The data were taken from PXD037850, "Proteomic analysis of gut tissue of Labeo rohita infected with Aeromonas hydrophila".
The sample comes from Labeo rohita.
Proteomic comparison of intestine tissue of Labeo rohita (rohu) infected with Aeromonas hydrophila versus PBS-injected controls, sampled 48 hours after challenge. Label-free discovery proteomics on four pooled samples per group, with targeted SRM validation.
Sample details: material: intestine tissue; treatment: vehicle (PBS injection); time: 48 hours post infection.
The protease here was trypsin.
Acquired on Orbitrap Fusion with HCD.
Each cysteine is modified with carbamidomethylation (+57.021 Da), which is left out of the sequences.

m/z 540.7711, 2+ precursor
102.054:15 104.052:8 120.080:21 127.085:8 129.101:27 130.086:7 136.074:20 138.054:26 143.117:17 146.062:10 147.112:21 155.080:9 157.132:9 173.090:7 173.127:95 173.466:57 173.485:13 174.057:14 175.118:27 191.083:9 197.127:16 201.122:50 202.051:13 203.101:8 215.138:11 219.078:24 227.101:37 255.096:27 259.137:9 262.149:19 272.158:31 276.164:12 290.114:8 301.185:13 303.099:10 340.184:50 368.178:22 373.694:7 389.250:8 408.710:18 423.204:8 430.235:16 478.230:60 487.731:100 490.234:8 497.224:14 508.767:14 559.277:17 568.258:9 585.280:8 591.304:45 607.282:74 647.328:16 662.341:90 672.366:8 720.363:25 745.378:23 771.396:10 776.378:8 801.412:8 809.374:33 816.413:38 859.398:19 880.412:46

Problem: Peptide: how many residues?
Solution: A total of 10 residues.

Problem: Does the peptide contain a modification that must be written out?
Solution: Yes. Modification(s): oxidation on M4.

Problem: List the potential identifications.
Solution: SLAM(+15.99)ALSESR (0.99)

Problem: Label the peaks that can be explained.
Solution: y1 at 175.118 | y2 at 262.149 | y5 at 591.304 | y6 at 662.341 | y7 at 809.374 | y8 at 880.412 | b2 at 201.122 | b3 at 272.158 | b5 at 490.234 | y7-CH4SO at 745.378 | y8-CH4SO at 816.413 | a2 at 173.127 | precursor-CH4SO²⁺ at 508.767 | internal-AM(+15.99)A at 290.114 | imm E at 102.054 | imm M at 104.052